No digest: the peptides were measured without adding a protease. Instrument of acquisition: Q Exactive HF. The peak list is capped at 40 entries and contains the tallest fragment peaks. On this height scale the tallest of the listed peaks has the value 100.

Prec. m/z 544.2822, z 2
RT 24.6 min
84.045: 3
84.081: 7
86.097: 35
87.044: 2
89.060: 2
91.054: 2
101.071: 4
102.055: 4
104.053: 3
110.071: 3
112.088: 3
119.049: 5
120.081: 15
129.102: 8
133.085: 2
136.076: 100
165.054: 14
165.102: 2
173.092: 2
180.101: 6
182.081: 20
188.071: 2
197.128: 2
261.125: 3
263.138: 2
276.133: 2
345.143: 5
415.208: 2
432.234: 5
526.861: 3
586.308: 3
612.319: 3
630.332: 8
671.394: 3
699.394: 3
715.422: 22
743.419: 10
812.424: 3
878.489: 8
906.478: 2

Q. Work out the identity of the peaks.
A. 182.081 (y1 +Y) | 345.143 (y2 +Y) | 812.424 (y6) | 276.133 (b2 +FQ) | 432.234 (b3 +R) | 630.332 (b5 +PT) | 743.419 (b6 +I) | 906.478 (b7 +Y) | 415.208 (b3-NH3) | 612.319 (b5-H2O) | 715.422 (a6) | 878.489 (a7) | 84.045 (Q-NH3 immonium) | 86.097 (L/I immonium) | 101.071 (Q immonium) | 112.088 (R-NH3 immonium) | 120.081 (F immonium) | 136.076 (Y immonium)

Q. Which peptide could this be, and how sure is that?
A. {"FQRPTIYY": "98%"}

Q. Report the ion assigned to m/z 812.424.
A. m/z 812.424 = y6; the last 6 residues (RPTIYY), charge 1+.